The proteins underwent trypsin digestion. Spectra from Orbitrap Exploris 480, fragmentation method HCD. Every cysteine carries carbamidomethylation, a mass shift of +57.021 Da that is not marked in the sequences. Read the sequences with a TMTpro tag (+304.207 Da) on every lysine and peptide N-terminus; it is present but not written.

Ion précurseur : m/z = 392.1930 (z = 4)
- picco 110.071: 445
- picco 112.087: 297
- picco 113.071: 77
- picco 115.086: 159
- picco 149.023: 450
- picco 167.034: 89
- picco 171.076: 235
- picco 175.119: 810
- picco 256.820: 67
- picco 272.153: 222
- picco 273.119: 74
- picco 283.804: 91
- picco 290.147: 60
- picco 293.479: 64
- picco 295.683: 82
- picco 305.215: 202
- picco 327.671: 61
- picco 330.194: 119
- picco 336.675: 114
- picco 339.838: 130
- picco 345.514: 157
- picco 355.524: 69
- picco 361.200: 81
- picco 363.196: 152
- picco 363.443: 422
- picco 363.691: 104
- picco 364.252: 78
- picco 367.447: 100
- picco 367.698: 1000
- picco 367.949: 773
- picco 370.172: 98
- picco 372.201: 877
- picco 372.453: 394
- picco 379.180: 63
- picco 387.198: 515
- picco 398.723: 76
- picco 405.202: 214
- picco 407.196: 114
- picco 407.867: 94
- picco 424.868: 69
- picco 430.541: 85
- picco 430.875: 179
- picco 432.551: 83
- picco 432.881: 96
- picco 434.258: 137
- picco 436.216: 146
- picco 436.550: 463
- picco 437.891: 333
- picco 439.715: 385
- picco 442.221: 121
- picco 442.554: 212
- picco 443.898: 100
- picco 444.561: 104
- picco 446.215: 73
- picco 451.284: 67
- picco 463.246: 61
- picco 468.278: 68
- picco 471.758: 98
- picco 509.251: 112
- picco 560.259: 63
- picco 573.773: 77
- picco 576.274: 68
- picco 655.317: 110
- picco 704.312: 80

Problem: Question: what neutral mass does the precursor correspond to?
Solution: 1564.743 Da, which is the difference m/z − 1.00728 multiplied by 4.

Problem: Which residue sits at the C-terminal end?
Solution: The residue is arginine (R).

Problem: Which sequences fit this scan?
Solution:
- ERS[Phospho]HERPDR 0.99

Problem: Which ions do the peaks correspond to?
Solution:
* 110.071 = immonium H
* 112.087 = immonium R-NH3
* 175.119 = y1
* 272.153 = y4²⁺
* 273.119 = y2-NH3
* 290.147 = y2
* 295.683 = b2²⁺
* 305.215 = whole tag
* 327.671 = y5-H2O²⁺
* 330.194 = b3-H3PO4²⁺
* 336.675 = y5²⁺
* 367.698 = precursor-H3PO4⁴⁺
* 367.949 = precursor-H3PO4⁴⁺ iso1
* 370.172 = y3-NH3
* 379.180 = b3²⁺
* 387.198 = y3
* 398.723 = b4-H3PO4²⁺
* 405.202 = y6²⁺
* 434.258 = b1
* 439.715 = y7-H3PO4²⁺
* 463.246 = b5-H3PO4²⁺
* 655.317 = y5-NH3

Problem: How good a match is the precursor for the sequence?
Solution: Calculation gives m/z 392.1931, hence an error of -0.2 ppm.

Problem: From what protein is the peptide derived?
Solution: PHD and RING finger domain-containing protein 1 (PHRF1, Q9P1Y6), residues 1140 to 1148.

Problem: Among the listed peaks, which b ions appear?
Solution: b1, b2 and b3.